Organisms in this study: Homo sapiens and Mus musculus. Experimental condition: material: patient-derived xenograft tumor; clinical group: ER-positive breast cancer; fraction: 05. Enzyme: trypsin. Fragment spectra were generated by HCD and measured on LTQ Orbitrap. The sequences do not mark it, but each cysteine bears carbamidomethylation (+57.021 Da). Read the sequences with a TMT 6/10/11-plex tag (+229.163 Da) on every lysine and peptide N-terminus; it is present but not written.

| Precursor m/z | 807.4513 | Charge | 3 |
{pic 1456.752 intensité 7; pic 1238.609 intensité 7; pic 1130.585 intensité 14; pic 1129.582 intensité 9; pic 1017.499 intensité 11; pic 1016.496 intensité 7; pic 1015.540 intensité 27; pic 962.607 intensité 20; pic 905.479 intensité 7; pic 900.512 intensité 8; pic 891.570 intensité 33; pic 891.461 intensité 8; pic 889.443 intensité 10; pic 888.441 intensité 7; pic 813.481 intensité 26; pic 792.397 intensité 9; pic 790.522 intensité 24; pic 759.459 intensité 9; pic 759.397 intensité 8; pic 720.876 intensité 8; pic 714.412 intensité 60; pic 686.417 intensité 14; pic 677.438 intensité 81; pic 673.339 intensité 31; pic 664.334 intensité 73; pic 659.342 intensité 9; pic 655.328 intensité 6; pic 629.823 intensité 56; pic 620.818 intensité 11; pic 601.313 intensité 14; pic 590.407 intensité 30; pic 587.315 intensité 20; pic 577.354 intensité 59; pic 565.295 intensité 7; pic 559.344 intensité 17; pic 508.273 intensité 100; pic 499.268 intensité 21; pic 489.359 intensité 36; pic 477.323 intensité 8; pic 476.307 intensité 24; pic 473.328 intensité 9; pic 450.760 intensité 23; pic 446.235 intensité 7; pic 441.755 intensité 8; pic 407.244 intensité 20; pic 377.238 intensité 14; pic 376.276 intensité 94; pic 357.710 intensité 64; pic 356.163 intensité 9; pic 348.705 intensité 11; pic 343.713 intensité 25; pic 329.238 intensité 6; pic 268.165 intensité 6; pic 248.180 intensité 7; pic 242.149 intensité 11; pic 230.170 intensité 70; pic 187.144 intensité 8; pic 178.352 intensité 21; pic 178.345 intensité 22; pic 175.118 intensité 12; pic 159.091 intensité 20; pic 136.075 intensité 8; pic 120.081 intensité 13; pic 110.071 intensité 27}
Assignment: FVTHVSDWGSLATISTIK, 90%
Modified residues: only the fixed ones
Chemical formula: C106[13C]8H180N24[15N]2O31
Mass error: -8.1 ppm
Cleavages seen: 17 of 17
From protein: Protein CREG1 (Creg1, O88668)
Position in protein: 61-78
Observed mass: 2419.332 Da
Ion assignments: 110.07 immonium H, 120.08 immonium F, 159.09 immonium W, 230.17 intact tag, 348.71 b4-H2O++, 357.71 b4++, 376.28 y1, 377.24 b1, 407.24 b5++, 441.76 b6-H2O++, 450.76 b6++, 476.31 b2, 489.36 y2, 499.27 b7-H2O++, 508.27 b7++, 559.34 b3-H2O, 577.35 b3, 590.41 y3, 601.31 b8++, 620.82 b9-H2O++, 629.82 b9++, 664.33 b10-H2O++, 673.34 b10++, 677.44 y4, 686.42 a4, 714.41 b4, 720.88 b11-H2O++, 790.52 y5, 813.48 b5, 891.57 y6, 900.51 b6, 962.61 y7, 1015.54 b7